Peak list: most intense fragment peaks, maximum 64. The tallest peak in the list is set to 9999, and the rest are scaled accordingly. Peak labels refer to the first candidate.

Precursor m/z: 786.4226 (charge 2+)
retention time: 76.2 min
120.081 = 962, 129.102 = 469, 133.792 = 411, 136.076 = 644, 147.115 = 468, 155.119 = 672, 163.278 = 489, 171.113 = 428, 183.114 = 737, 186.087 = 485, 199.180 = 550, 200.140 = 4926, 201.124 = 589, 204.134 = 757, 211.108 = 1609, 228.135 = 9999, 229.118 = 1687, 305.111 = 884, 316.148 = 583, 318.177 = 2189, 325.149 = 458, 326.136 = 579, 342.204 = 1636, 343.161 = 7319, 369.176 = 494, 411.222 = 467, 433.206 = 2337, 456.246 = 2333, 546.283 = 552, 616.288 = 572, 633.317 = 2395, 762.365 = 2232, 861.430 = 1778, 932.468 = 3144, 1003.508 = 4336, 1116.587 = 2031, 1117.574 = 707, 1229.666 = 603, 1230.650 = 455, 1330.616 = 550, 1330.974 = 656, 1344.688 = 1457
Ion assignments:
* 147.12 = y1 +K
* 204.13 = y2 +G
* 318.18 = y3 +N
* 433.21 = y4 +D
* 546.28 = y5 +L
* 633.32 = y6 +S
* 762.37 = y7 +E
* 861.43 = y8 +V
* 932.47 = y9 +A
* 1003.51 = y10 +A
* 1116.59 = y11 +L
* 1229.67 = y12 +L
* 1344.69 = y13 +D
* 228.14 = b2 +NL
* 343.16 = b3 +D
* 456.25 = b4 +L
* 129.10 = y1-18
* 616.29 = y6-17
* 211.11 = b2-17
* 325.15 = b3-18
* 326.14 = b3-17
* 200.14 = a2
* 171.11 = AV internal
* 183.11 = SL-18 internal
* 201.12 = SL internal
* 229.12 = LD internal
* 316.15 = VES internal
* 342.20 = LDL internal
Putative peptide: NLDLLAAVESLDNGK
ID confidence: very strong
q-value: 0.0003 | Protein: Aldehyde dehydrogenase (SMACR_08869, A0A8S8ZEQ2) | Protein positions: 97-111 | Neutral mass: 1570.831 Da

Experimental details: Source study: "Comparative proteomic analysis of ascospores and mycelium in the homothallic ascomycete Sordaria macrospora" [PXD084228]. organism=Sordaria macrospora. The sample: genotype: wild type; medium: SWG medium. Digestion: trypsin. The spectra come from Q Exactive HF, and fragmentation was by HCD.